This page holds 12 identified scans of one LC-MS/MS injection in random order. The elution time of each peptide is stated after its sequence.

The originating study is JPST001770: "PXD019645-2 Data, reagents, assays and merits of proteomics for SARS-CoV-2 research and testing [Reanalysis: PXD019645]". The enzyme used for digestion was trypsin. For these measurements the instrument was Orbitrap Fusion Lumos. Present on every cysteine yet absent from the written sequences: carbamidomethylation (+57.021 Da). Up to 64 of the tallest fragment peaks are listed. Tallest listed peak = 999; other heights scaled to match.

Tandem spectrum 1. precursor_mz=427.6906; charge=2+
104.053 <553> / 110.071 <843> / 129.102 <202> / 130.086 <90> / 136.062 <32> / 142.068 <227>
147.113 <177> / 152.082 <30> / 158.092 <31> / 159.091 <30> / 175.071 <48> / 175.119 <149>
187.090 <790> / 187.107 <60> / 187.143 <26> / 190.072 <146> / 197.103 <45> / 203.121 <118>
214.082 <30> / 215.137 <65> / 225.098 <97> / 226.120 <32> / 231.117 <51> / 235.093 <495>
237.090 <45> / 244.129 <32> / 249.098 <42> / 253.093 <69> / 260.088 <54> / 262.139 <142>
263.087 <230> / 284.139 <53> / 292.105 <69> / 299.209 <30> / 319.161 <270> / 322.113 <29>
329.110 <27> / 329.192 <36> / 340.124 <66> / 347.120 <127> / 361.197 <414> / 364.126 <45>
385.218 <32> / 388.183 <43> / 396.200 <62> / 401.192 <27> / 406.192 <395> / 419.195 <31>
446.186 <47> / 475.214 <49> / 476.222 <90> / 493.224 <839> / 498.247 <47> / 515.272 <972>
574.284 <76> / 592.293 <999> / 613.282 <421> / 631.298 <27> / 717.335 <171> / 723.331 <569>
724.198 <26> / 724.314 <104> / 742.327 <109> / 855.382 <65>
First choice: MMVSSGDK
P(correct): 99%
Fragment assignments:
- immonium M, 104.053
- y1-H2O, 129.102
- y1-NH3, 130.086
- y1, 147.113
- int SS, 175.071
- int VS, 187.107
- int MV-CO, 203.121
- int MV, 231.117
- a2, 235.093
- y2-H2O, 244.129
- int SGD, 260.088
- y2, 262.139
- b2, 263.087
- y3, 319.161
- int SSGD, 347.120
- y4-H2O, 388.183
- y4, 406.192
- y5-H2O, 475.214
- y5, 493.224
- y6-H2O, 574.284
- y6, 592.293
- y7, 723.331
Eluted at 3.8 min

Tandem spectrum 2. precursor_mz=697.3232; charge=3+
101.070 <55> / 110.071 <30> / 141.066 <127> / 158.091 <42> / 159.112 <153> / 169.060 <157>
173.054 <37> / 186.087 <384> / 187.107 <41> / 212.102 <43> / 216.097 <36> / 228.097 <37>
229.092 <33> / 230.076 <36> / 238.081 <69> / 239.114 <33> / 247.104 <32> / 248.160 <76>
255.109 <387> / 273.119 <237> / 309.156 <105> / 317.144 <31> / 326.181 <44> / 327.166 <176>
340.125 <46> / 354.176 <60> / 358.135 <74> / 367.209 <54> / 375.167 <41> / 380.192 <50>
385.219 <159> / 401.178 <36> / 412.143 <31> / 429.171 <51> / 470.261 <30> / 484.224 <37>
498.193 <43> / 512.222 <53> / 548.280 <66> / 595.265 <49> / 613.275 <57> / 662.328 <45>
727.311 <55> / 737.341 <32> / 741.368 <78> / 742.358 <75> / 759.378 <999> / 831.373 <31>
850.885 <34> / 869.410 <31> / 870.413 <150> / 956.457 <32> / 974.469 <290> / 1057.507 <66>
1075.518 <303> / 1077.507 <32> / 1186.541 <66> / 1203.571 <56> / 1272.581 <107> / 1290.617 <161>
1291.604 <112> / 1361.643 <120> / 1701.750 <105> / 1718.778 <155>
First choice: ANSVGNGQASQTSQPNYHTK with an M+1 precursor
P(correct): 90%
Fragment assignments:
- immonium Q, 101.070
- immonium H, 110.071
- a2, 158.091
- int SV-CO, 159.112
- b2-NH3, 169.060
- b2, 186.087
- int SV, 187.107
- int PN, 212.102
- int SQ, 216.097
- int GNG, 229.092
- int HT, 239.114
- y2, 248.160
- b3-H2O, 255.109
- b3, 273.119
- int SQT, 317.144
- b4-H2O, 354.176
- y3-H2O, 367.209
- int PNY, 375.167
- y6++, 380.192
- y3, 385.219
- int PNYH, 512.222
- y4, 548.280
- int PNYHT, 613.275
- y5, 662.328
- y6-H2O, 741.368
- y6-NH3, 742.358
- y6, 759.378
- y16-NH3++, 850.885
- y7-NH3, 870.413
- y8-H2O, 956.457
- y8, 974.469
- y9-H2O, 1057.507
- y9, 1075.518
- y10-NH3, 1186.541
- y10, 1203.571
- y11, 1290.617
- y12, 1361.643
Eluted at 3.8 min

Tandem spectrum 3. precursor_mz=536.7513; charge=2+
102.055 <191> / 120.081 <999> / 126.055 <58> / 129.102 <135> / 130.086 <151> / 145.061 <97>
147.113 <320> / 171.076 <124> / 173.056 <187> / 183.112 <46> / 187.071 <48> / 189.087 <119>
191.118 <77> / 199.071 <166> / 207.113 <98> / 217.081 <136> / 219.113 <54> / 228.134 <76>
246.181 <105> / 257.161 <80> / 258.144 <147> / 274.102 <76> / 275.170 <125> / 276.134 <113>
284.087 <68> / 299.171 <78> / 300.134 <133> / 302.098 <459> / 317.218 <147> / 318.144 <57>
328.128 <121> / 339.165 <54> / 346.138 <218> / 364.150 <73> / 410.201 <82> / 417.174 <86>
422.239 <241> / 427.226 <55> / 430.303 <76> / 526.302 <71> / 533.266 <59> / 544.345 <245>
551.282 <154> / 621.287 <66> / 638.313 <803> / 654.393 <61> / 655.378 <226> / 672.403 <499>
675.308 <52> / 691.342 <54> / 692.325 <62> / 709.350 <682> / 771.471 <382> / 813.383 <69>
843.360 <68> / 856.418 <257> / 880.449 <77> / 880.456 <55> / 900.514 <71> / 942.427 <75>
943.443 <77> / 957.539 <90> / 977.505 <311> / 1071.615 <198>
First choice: ESFASEFQK
P(correct): 99%
Fragment assignments:
- a1, 102.055
- immonium F, 120.081
- y1-H2O, 129.102
- y1-NH3, 130.086
- y1, 147.113
- a2, 189.087
- int FA-CO, 191.118
- b2-H2O, 199.071
- b2, 217.081
- int FA, 219.113
- y2-H2O, 257.161
- y2-NH3, 258.144
- y2, 275.170
- int FQ, 276.134
- b3-H2O, 346.138
- b3, 364.150
- b4-H2O, 417.174
- y3, 422.239
- y4-H2O, 533.266
- y4, 551.282
- y5-NH3, 621.287
- y5, 638.313
- y6-H2O, 691.342
- y6-NH3, 692.325
- y6, 709.350
- y7, 856.418
- y8, 943.443
Eluted at 8.1 min

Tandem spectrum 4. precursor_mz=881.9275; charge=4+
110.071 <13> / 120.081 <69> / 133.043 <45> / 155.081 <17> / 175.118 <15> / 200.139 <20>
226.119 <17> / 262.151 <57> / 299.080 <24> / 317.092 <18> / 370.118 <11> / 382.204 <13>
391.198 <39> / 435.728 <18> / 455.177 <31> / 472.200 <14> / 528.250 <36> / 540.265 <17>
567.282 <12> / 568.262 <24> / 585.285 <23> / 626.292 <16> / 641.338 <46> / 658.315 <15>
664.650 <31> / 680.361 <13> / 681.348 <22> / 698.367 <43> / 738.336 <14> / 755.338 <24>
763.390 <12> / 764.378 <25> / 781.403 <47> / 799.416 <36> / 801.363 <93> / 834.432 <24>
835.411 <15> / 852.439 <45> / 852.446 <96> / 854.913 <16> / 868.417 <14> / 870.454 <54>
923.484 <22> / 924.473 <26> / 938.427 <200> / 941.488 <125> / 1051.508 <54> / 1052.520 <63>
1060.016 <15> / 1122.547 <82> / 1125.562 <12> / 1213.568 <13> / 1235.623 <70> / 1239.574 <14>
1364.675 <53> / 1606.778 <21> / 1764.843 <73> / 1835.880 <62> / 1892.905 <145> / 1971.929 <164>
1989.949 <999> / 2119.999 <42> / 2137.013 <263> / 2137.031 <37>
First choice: QVEDLLTAACSSIFPGAGTNQELALHCLHESR
P(correct): 99%
Fragment assignments:
- immonium H, 110.071
- immonium F, 120.081
- immonium C(cam), 133.043
- int PG, 155.081
- y1, 175.118
- a2, 200.139
- int PGA, 226.119
- y2, 262.151
- y3, 391.198
- b4-NH3, 455.177
- b4, 472.200
- y4, 528.250
- b5-H2O, 567.282
- b5-NH3, 568.262
- b5, 585.285
- y5, 641.338
- b6-H2O, 680.361
- b6-NH3, 681.348
- b6, 698.367
- b7-H2O, 781.403
- b7, 799.416
- y6, 801.363
- b8-H2O, 852.446
- b8, 870.454
- b9-H2O, 923.484
- b9-NH3, 924.473
- y7, 938.427
- b9, 941.488
- y8, 1051.508
- y8 iso1, 1052.520
- y19-H2O++, 1060.016
- y9, 1122.547
- y20++, 1125.562
- y10, 1235.623
- y11, 1364.675
- y13, 1606.778
- y15, 1764.843
- y16, 1835.880
- y17, 1892.905
- y18-H2O, 1971.929
- y18, 1989.949
- y19-NH3, 2119.999
- y19, 2137.031
Eluted at 14.5 min

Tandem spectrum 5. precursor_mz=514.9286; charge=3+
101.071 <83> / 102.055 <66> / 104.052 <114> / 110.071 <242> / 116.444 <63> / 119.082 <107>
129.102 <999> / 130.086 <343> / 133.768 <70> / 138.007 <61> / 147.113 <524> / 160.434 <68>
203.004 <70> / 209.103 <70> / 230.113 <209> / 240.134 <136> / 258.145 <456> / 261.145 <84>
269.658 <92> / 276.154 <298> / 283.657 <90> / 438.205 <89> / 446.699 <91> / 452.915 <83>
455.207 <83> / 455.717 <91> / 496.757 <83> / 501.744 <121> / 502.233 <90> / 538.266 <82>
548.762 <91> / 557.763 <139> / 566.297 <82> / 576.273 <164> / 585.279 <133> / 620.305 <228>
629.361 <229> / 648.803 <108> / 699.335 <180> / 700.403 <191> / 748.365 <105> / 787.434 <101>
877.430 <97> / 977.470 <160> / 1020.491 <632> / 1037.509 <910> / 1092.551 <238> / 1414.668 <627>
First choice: KTQAHTQQNMVEK
P(correct): 99%
Fragment assignments:
- immonium Q, 101.071
- immonium E, 102.055
- immonium M, 104.052
- immonium H, 110.071
- y1-H2O, 129.102
- y1-NH3, 130.086
- y1, 147.113
- int AH, 209.103
- int TQ, 230.113
- y2-H2O, 258.145
- y2, 276.154
- b5++, 283.657
- int TQAH, 438.205
- y9-H2O++, 548.762
- y9++, 557.763
- b5, 566.297
- y5, 620.305
- y11-NH3++, 648.803
- y6, 748.365
- y8, 977.470
- b9-NH3, 1020.491
- b9, 1037.509
- y12, 1414.668
Eluted at 2.4 min

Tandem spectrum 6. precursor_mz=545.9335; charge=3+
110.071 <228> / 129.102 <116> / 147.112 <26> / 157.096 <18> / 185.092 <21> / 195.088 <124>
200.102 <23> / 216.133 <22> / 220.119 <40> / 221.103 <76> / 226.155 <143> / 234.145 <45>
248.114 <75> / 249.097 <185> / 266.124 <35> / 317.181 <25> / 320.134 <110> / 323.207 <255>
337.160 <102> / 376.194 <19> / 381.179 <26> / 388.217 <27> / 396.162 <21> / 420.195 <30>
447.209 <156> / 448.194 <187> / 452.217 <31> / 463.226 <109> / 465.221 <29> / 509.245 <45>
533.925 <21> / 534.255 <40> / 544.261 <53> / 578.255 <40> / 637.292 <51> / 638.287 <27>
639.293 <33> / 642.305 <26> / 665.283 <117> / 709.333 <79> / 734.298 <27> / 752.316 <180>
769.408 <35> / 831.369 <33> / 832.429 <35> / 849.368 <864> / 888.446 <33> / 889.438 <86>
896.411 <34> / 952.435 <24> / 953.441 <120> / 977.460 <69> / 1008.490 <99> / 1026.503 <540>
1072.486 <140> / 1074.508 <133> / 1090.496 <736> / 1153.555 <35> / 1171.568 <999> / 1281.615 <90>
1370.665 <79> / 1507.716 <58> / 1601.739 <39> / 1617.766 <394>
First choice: QHAQPPKPSSDSSGGR
P(correct): 99%
Fragment assignments:
- immonium H, 110.071
- int PS-CO, 157.096
- int PS, 185.092
- int AQ, 200.102
- int PK, 226.155
- b2-H2O, 248.114
- b2-NH3, 249.097
- b2, 266.124
- b3-NH3, 320.134
- int PPK, 323.207
- b3, 337.160
- y4, 376.194
- b4-H2O, 447.209
- b4-NH3, 448.194
- y5, 463.226
- b4, 465.221
- b5-H2O, 544.261
- y6, 578.255
- b6-NH3, 642.305
- y7, 665.283
- y8-H2O, 734.298
- y8, 752.316
- b7-H2O, 769.408
- y9-H2O, 831.369
- y9, 849.368
- y10, 977.460
- y11, 1074.508
- y12-H2O, 1153.555
- y12, 1171.568
- y13-H2O, 1281.615
- y14, 1370.665
- y15, 1507.716
Eluted at 2.3 min

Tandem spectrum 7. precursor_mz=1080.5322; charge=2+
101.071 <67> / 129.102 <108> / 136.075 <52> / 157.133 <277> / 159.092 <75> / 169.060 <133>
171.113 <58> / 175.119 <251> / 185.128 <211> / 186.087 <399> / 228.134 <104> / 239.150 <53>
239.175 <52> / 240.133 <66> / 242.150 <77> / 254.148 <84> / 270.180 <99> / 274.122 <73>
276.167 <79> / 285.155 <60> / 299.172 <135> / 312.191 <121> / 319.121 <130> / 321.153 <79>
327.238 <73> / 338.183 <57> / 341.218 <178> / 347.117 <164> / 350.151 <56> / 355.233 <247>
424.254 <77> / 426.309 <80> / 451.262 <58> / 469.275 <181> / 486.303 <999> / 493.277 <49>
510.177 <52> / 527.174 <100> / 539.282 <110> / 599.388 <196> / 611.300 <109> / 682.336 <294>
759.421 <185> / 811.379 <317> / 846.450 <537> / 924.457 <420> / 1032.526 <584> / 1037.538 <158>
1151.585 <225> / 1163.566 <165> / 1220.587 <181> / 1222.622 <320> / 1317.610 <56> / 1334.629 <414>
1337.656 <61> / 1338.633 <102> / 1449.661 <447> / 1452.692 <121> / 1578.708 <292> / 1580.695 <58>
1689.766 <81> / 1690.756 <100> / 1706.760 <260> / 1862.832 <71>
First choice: AILGVQEDNGMWSCLPLTR
P(correct): 99%
Fragment assignments:
- immonium Q, 101.071
- a2, 157.133
- immonium W, 159.092
- int LG, 171.113
- y1, 175.119
- b2, 185.128
- int VQ, 228.134
- int LGV, 270.180
- int CL, 274.122
- y2, 276.167
- int GVQ, 285.155
- int PLT, 312.191
- a4, 327.238
- b4, 355.233
- y4-NH3, 469.275
- y4, 486.303
- y5, 599.388
- y6, 759.421
- y7, 846.450
- y8, 1032.526
- y9, 1163.566
- y10, 1220.587
- y11-NH3, 1317.610
- y11, 1334.629
- y12, 1449.661
- y13, 1578.708
- y14, 1706.760
- y16, 1862.832
Eluted at 15.6 min

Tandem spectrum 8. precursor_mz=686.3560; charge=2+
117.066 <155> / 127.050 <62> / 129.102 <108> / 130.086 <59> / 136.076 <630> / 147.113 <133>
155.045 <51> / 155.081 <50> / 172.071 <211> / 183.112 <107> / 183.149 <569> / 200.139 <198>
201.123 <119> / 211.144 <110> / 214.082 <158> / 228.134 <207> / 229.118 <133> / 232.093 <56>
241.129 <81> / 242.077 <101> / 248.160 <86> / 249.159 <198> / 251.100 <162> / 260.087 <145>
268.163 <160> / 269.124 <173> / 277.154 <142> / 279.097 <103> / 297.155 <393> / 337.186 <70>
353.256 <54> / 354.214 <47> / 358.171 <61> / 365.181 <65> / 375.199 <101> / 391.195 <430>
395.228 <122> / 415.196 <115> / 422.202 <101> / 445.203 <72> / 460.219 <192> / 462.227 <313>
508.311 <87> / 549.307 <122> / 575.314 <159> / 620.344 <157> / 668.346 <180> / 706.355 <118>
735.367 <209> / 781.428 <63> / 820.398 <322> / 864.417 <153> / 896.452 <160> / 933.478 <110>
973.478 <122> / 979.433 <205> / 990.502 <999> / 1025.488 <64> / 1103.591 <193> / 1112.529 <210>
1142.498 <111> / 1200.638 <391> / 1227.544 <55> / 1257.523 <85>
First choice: GNPIGLNMLSNNK
P(correct): 99%
Fragment assignments:
- y1-H2O, 129.102
- y1-NH3, 130.086
- y1, 147.113
- b2-NH3, 155.045
- b2, 172.071
- a3, 241.129
- int PIG, 268.163
- b3, 269.124
- y3-NH3, 358.171
- b4-NH3, 365.181
- y3, 375.199
- b5-NH3, 422.202
- y4-NH3, 445.203
- y4, 462.227
- y5, 575.314
- y6, 706.355
- y7, 820.398
- y8, 933.478
- y9-NH3, 973.478
- y9, 990.502
- y10, 1103.591
- y11, 1200.638
Eluted at 11.2 min

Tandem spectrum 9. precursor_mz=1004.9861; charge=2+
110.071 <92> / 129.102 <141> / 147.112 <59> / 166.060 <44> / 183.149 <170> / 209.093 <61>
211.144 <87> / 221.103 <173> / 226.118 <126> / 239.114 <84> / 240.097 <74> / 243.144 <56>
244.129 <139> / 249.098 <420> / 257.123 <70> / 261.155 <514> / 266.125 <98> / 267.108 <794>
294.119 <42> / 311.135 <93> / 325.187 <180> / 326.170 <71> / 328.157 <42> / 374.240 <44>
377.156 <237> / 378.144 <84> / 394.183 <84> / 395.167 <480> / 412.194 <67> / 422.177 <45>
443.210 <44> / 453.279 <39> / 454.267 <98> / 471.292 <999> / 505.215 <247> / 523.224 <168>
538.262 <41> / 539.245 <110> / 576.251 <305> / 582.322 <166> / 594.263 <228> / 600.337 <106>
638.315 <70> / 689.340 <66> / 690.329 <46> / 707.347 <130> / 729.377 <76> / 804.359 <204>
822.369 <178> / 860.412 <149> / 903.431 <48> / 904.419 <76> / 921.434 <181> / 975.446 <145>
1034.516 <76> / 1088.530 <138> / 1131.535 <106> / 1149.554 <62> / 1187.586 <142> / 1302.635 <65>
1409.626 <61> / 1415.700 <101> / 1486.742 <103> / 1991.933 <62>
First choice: EHQQALDVLDMEEPINK
P(correct): 99%
Fragment assignments:
- immonium H, 110.071
- y1-H2O, 129.102
- y1, 147.112
- int PI-CO, 183.149
- int PI, 211.144
- a2, 239.114
- y2-H2O, 243.144
- y2-NH3, 244.129
- b2-H2O, 249.098
- int QQ, 257.123
- y2, 261.155
- int HQ, 266.125
- b2, 267.108
- int PIN, 325.187
- y3, 374.240
- b3-H2O, 377.156
- b3-NH3, 378.144
- int HQQ, 394.183
- b3, 395.167
- int DVLD, 443.210
- y4-H2O, 453.279
- y4-NH3, 454.267
- y4, 471.292
- b4-H2O, 505.215
- b4, 523.224
- b5-H2O, 576.251
- y5-H2O, 582.322
- b5, 594.263
- y5, 600.337
- b6-H2O, 689.340
- b6-NH3, 690.329
- b6, 707.347
- y6, 729.377
- b7-H2O, 804.359
- b7, 822.369
- y7, 860.412
- b8-H2O, 903.431
- b8-NH3, 904.419
- b8, 921.434
- y8, 975.446
- b9, 1034.516
- y9, 1088.530
- b10-H2O, 1131.535
- b10, 1149.554
- y10, 1187.586
- y11, 1302.635
- b12, 1409.626
- y12, 1415.700
- y13, 1486.742
Eluted at 11.5 min

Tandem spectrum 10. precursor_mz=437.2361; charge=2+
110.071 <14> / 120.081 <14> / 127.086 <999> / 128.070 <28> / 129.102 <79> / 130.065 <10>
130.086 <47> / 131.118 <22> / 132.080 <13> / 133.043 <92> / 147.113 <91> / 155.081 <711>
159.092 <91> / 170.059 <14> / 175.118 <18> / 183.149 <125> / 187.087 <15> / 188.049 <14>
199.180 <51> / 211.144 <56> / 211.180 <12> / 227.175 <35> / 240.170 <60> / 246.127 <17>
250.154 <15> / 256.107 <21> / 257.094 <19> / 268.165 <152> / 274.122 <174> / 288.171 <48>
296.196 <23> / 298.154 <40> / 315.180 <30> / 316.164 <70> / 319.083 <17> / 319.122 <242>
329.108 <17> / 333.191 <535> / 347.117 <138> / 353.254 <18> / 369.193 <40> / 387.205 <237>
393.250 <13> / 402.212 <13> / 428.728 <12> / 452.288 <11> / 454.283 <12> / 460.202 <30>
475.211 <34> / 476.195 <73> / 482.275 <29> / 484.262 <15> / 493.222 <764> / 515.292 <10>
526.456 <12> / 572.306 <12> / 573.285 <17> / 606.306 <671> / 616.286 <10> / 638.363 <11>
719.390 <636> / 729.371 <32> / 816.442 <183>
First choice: GPLICWK
P(correct): 99%
Fragment assignments:
- a2, 127.086
- y1-H2O, 129.102
- y1-NH3, 130.086
- immonium C(cam), 133.043
- y1, 147.113
- b2, 155.081
- immonium W, 159.092
- int PL-CO, 183.149
- int LI-CO, 199.180
- int PL, 211.144
- int LI, 227.175
- a3, 240.170
- int IC-CO, 246.127
- b3-H2O, 250.154
- b3, 268.165
- int IC, 274.122
- y2-H2O, 315.180
- y2-NH3, 316.164
- int CW-CO, 319.122
- y2, 333.191
- int CW, 347.117
- int LIC, 387.205
- int ICW, 460.202
- y3-H2O, 475.211
- y3-NH3, 476.195
- int PLIC, 484.262
- y3, 493.222
- int LICW, 573.285
- y4, 606.306
- y5, 719.390
- y6, 816.442
Eluted at 10.1 min

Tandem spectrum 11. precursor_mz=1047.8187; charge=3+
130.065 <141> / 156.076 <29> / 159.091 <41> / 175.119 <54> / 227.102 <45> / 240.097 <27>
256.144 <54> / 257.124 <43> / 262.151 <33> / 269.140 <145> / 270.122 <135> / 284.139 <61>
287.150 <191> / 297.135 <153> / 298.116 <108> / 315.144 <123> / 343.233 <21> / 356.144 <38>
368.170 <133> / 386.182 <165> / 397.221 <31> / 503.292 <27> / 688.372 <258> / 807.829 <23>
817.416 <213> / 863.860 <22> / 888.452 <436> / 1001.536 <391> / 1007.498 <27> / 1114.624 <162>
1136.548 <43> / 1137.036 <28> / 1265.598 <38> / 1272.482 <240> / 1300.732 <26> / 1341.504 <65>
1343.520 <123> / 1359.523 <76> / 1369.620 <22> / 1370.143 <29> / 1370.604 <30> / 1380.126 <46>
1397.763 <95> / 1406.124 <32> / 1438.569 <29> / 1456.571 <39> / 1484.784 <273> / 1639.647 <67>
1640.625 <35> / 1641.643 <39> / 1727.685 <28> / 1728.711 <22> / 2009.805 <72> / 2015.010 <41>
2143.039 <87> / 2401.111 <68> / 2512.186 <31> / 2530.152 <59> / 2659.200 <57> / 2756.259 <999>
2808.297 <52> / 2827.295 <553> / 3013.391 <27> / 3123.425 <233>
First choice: QWAPEEEEEREEDSPWLLAEGQQLSR
P(correct): 99%
Fragment assignments:
- immonium W, 159.091
- y1, 175.119
- int PE, 227.102
- int PW-CO, 256.144
- int QQ, 257.124
- y2, 262.151
- int PW, 284.139
- a2, 287.150
- b2-H2O, 297.135
- b2-NH3, 298.116
- b2, 315.144
- int PEE, 356.144
- b3-H2O, 368.170
- b3, 386.182
- int PWL, 397.221
- y4, 503.292
- y6, 688.372
- y7, 817.416
- y8, 888.452
- y9, 1001.536
- y17++, 1007.498
- y10, 1114.624
- y19++, 1136.548
- y21++, 1265.598
- y23-H2O++, 1369.620
- y12, 1397.763
- y13, 1484.784
- b13-H2O, 1639.647
- b13-NH3, 1640.625
- b16-H2O, 2009.805
- y18, 2143.039
- y20, 2401.111
- y21, 2530.152
- y22, 2659.200
- y23, 2756.259
- y24, 2827.295
- y25, 3013.391
Eluted at 13.2 min

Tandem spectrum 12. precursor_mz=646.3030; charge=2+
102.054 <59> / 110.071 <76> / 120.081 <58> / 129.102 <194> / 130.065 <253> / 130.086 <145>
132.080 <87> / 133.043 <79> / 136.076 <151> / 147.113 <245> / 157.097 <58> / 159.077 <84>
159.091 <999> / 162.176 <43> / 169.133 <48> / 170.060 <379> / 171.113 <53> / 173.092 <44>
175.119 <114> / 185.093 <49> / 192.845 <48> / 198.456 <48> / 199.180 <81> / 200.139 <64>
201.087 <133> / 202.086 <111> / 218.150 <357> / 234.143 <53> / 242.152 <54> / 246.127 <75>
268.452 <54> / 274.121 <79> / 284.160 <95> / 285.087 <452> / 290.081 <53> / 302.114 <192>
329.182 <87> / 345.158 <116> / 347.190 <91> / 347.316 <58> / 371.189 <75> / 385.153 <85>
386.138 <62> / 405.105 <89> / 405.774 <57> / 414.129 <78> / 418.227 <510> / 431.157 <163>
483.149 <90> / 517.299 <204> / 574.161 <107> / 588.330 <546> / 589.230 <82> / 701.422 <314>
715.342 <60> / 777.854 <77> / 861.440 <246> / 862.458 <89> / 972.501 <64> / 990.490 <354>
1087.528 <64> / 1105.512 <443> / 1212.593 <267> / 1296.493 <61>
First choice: WDECIAVAEAK
P(correct): 99%
Fragment assignments:
- immonium E, 102.054
- y1-H2O, 129.102
- y1-NH3, 130.086
- immonium C(cam), 133.043
- y1, 147.113
- immonium W, 159.091
- int AV, 171.113
- int AE-CO, 173.092
- y2-H2O, 200.139
- int AE, 201.087
- y2, 218.150
- a2, 274.121
- int EC, 290.081
- b2, 302.114
- y3-H2O, 329.182
- int CIA, 345.158
- y3, 347.190
- int DEC, 405.105
- y4, 418.227
- b3, 431.157
- y5, 517.299
- y6, 588.330
- y7, 701.422
- y8, 861.440
- y9-H2O, 972.501
- y9, 990.490
- y10-H2O, 1087.528
- y10, 1105.512
Eluted at 9.7 min